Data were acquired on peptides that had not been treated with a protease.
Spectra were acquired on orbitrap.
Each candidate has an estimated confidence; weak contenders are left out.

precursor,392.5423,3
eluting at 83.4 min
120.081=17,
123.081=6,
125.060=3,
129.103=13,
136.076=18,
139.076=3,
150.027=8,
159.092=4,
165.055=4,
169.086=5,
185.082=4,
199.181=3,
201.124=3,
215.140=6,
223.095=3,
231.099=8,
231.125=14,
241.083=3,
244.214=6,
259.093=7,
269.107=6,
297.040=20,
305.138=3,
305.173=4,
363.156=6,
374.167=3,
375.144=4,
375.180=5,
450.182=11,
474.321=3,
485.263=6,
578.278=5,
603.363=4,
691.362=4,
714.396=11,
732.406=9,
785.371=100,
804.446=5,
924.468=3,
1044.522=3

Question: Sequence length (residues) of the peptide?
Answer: Its length is 9 residues.

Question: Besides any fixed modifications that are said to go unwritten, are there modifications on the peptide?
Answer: No modifications to list.

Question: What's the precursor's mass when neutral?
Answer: The m/z less the proton mass (1.00728), all multiplied by 3, is 1174.605 Da.

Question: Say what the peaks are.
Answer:
  136.076 immonium Y
  215.140 a2
  450.182 y3
  485.263 b4
  578.278 y4
  691.362 y5
  804.446 y6
  1044.522 y8-18

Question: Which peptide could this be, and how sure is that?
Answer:
  IEELLKHMY (prob. 99%)

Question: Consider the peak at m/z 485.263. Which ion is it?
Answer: At m/z 485.263 the ion is b4, which denotes the first 4 residues (IEEL), charge 1+.

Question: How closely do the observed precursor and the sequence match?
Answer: By calculation the m/z is 392.5425, which means an error of -0.5 ppm.